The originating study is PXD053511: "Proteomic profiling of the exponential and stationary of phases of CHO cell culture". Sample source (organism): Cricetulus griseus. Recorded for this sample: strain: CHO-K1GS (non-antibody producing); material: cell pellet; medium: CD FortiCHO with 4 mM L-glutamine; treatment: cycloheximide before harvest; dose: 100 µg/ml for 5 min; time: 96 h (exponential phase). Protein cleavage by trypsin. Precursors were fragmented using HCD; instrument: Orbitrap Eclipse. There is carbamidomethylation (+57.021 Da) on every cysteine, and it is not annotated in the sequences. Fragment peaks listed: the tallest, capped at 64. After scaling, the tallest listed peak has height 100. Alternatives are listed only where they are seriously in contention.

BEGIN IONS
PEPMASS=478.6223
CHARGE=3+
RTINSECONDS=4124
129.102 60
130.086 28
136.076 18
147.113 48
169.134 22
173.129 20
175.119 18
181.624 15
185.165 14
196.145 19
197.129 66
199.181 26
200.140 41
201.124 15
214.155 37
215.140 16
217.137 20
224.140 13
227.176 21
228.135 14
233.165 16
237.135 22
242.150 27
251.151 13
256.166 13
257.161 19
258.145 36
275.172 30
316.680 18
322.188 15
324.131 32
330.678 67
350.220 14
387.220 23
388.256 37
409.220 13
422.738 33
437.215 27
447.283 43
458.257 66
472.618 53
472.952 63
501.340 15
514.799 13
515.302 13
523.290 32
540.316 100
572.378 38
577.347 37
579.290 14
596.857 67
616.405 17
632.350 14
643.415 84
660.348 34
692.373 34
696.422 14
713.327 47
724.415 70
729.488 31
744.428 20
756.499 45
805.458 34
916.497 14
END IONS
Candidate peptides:
1) QLLGEHLAAILQK (secure)
Modified residues: none | Precursor mass error: +3.4 ppm | Bonds covered: 10 of 12 | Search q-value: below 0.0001 | Precursor neutral mass: 1432.845 Da | Order not fixed by the main ion series: Q1-L2, G4-E5
Ions assigned: 129.10 is y1-H2O, 130.09 is y1-NH3, 147.11 is y1, 199.18 is internal-LL-CO, 214.16 is a2, 224.14 is b2-H2O, 227.18 is internal-LL, 242.15 is b2, 251.15 is internal-HL, 256.17 is internal-LAA, 257.16 is y2-H2O, 258.15 is y2-NH3, 275.17 is y2, 322.19 is internal-HLA, 324.13 is internal-GEH, 330.68 is b6-H2O++, 387.22 is b7-H2O++, 388.26 is y3, 422.74 is b8-H2O++, 437.22 is internal-LGEH, 447.28 is y8++, 458.26 is b9-H2O++, 472.62 is parent-H2O+++, 472.95 is parent-H2O+++ isotope, 501.34 is y4, 514.80 is b10-H2O++, 515.30 is b10-H2O++ isotope, 523.29 is b5-H2O, 540.32 is y10++, 572.38 is y5, 596.86 is y11++, 643.42 is y6, 660.35 is b6-H2O, 756.50 is y7, 916.50 is b9-NH3